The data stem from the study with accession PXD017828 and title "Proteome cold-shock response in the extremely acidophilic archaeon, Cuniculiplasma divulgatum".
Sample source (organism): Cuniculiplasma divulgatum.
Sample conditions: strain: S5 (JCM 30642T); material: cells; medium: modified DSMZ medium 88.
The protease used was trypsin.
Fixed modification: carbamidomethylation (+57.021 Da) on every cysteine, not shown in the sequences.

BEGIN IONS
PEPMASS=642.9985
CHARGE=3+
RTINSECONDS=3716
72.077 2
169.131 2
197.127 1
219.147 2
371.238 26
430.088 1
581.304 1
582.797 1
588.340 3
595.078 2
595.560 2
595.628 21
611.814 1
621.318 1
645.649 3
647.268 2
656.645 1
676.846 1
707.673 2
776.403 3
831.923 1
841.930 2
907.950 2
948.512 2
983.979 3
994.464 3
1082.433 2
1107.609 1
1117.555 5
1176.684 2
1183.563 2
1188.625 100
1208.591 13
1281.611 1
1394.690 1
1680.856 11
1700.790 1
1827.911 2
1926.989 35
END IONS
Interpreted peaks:
a2: 219.15
y14++: 776.40
y15-H2O++: 831.92
y10: 1107.61
y15: 1680.86
y16: 1827.91
parent: 1926.99
Match: VFESLDEPIHLVEQGSK
Estimated confidence: probable, 90%
Molecular formula: C86H135N21O29
Calculated mass: 1925.9735 Da
Precursor mass error: +0.1 ppm
Bonds covered: 4 of 16
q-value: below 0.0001
Neutral mass: 1925.974 Da
Stretches of unproven order: S4-E7, P8-K17